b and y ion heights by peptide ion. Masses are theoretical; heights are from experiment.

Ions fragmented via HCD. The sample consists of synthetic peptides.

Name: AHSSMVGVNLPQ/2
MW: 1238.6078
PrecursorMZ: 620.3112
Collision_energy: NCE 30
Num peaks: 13
147.0764 270 y1
244.1292 999 y2
335.6525 10 b7++
357.2133 50 y3
442.2082 20 b9++
498.7502 30 b10++
514.2078 30 b5
613.2762 50 b6
670.2977 20 b7
769.3661 70 b8
883.4091 180 b9
944.4870 20 y9
996.4931 290 b10

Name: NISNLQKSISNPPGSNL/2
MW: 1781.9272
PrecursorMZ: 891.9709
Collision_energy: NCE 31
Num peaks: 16
228.1343 90 b2
246.1448 20 y2
315.1663 40 b3
429.2092 30 b4
487.2511 160 y5
542.2933 80 b5
543.3011 20 b10++
584.3038 999 y6
670.3519 40 b6
698.3468 20 y7
885.4789 40 b8
998.5629 30 b9
1085.5950 20 b10
1113.5898 20 y11
1199.6378 110 b11
1296.6907 10 b12

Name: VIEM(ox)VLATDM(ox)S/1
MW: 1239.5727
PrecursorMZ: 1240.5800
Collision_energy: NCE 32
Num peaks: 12
213.1598 220 b2
253.0853 140 y2
342.2024 260 b3
368.1122 60 y3
469.1599 100 y4
489.2378 999 b4
540.1970 70 y5
588.3062 509 b5
653.2811 60 y6
701.3902 100 b6
752.3495 20 y7
772.4274 40 b7

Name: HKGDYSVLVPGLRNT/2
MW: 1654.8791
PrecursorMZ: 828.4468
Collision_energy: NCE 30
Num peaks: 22
120.0655 20 y1
266.1612 629 b2
323.1826 30 b3
438.2096 210 b4
560.3151 40 y5
601.2729 90 b5
657.3679 999 y6
688.3049 50 b6
711.8962 30 b13++
756.4363 200 y7
759.9174 519 y14++
768.9177 50 b14++
787.3734 100 b7
869.5203 310 y8
900.4574 140 b8
968.5887 100 y9
999.5258 400 b9
1055.6207 180 y10
1218.6841 240 y11
1333.7111 70 y12
1390.7325 849 y13
1518.8275 70 y14

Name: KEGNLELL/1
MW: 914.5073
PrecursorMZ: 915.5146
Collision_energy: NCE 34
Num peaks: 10
132.1019 60 y1
245.1860 120 y2
258.1448 190 b2
315.1663 220 b3
374.2286 30 y3
429.2092 330 b4
542.2933 669 b5
671.3359 999 b6
784.4199 709 b7
787.4196 20 y7

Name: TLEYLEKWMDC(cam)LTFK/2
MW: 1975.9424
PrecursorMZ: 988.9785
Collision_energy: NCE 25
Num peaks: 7
294.1812 250 y2
668.3436 999 y5
817.3913 500 y12++
881.9126 250 y13++
914.4110 250 y7
1100.4904 500 y8
1309.6133 500 b10

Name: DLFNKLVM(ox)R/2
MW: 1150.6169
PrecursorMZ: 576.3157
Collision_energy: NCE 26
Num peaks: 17
175.1190 120 y1
229.1183 390 b2
322.1544 130 y2
376.1867 170 b3
388.7260 260 y6++
421.2228 240 y3
462.2602 999 y7++
490.2296 100 b4
518.8022 819 y8++
534.3068 539 y4
618.3246 50 b5
662.4018 260 y5
731.4086 150 b6
776.4447 440 y6
830.4771 80 b7
923.5131 280 y7
977.5125 70 b8

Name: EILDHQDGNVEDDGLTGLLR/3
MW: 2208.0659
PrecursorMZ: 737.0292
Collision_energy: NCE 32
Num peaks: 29
175.1190 220 y1
243.1339 120 b2
280.1818 10 y5++
288.2030 100 y2
356.2180 20 b3
401.2871 70 y3
426.1983 10 b7++
458.3085 509 y4
511.7305 70 b9++
559.3562 999 y5
561.2647 70 b10++
608.3038 50 b5
672.4403 180 y6
683.2995 20 b12++
729.4617 639 y7
736.3624 80 b6
844.4887 430 y8
851.3893 80 b7
869.9214 20 y16++
908.4108 90 b8
959.5156 759 y9
983.9769 30 y18++
1022.4537 519 b9
1088.5582 509 y10
1121.5222 140 b10
1187.6266 40 y11
1250.5648 40 b11
1358.6910 10 y13
1537.6401 30 b14

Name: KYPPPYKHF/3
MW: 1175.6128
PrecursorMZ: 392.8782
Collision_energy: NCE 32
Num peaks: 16
166.0863 200 y1
195.1128 100 b3++
292.1656 270 b2
303.1452 999 y2
346.1818 100 y5++
389.2183 589 b3
394.7081 539 y6++
431.2401 190 y3
443.2345 430 y7++
486.2711 310 b4
524.7662 20 y8++
583.3239 140 b5
594.3035 220 y4
691.3562 559 y5
788.4090 669 y6
885.4617 20 y7

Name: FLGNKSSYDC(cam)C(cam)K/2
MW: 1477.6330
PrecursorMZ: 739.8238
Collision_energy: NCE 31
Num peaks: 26
147.1128 130 y1
261.1598 380 b2
307.1435 330 y2
318.1812 120 b3
432.2242 100 b4
467.1741 509 y3
506.7404 20 b9++
524.2153 110 y8++
560.3191 80 b5
581.2368 130 y9++
582.2010 230 y4
609.7476 639 y10++
647.3511 100 b6
666.2896 400 y11++
734.3832 30 b7
745.2643 190 y5
832.2964 400 y6
897.4465 40 b8
919.3284 999 y7
1012.4734 140 b9
1047.4233 250 y8
1161.4663 70 y9
1172.5040 50 b10
1218.4878 559 y10
1331.5719 30 y11
1332.5348 30 b11

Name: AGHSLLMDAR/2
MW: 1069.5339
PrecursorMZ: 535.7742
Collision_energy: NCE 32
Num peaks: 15
175.1190 120 y1
246.1561 999 y2
266.1248 320 b3
353.1568 170 b4
361.1830 40 y3
466.2408 110 b5
471.7449 380 y8++
492.2235 110 y4
500.2556 100 y9++
579.3250 70 b6
605.3076 240 y5
718.3916 320 y6
805.4236 719 y7
825.3923 100 b8
942.4825 30 y8

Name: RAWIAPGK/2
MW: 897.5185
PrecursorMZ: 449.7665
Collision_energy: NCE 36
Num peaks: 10
147.1128 290 y1
204.1343 539 y2
228.1455 40 b2
301.1870 789 y3
372.2242 100 y4
414.2248 270 b3
527.3089 719 b4
598.3460 999 b5
695.3987 10 b6
752.4202 110 b7

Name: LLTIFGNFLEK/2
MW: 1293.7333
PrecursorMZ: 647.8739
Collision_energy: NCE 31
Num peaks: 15
147.1128 40 y1
227.1754 450 b2
276.1554 60 y2
328.2231 290 b3
389.2395 70 y3
427.7240 30 y7++
441.3072 10 b4
484.2660 20 y8++
536.3079 60 y4
650.3508 50 y5
707.3723 400 y6
854.4407 999 y7
967.5247 250 y8
1068.5724 589 y9
1181.6565 40 y10